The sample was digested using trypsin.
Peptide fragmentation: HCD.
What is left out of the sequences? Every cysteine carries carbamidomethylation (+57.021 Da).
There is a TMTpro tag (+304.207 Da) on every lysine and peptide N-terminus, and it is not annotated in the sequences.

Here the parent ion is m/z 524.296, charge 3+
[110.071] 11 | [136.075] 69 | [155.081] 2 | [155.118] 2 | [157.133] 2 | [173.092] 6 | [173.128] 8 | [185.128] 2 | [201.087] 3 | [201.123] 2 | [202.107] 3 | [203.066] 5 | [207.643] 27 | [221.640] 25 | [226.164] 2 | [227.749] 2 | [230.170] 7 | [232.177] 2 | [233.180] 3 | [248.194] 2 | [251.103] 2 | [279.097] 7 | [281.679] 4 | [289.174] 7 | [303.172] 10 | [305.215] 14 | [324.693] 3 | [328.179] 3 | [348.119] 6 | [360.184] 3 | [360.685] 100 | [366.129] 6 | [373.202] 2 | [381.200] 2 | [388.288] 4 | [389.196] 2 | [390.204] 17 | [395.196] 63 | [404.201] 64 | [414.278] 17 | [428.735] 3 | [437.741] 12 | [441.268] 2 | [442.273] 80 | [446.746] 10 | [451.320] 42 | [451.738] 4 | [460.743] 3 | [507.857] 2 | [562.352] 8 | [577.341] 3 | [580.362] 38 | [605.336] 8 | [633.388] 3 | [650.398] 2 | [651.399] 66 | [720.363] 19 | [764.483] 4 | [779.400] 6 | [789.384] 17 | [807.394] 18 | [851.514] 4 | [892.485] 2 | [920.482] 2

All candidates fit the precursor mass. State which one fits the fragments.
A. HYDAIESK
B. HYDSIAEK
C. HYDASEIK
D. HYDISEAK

Answer: B
Compare the matched b and y ions: 9 for A, 16 for B, 9 for C and 12 for D.

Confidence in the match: confident
Assigned peaks:
b3 2+ 360.685
b1 442.273
imm(Y) 136.075
y3 651.399
b4 2+ 404.201
b4-H2O 2+ 395.196
y1 451.320
y2 580.362
b1 2+ 221.640
b3 720.363
b4 807.394
b4-H2O 789.384
a1 414.278
whole tag 305.215
imm(H) 110.071
b2 2+ 303.172
int SI-CO 173.128
b2 605.336
y2-H2O 562.352
int YD 279.097
int YDS 366.129
a4 779.400
int YDS-H2O 348.119
int AE-CO 173.092
int DS 203.066
y2-H2O 2+ 281.679
y4 764.483
y5 851.514
b5-H2O 2+ 451.738
b5 2+ 460.743
int AE 201.087
y3-H2O 633.388
a2 577.341
int YD-CO 251.103
int SI 201.123
y1 2+ 226.164
int IA 185.128
a5 892.485
int IA-CO 157.133
b5 920.482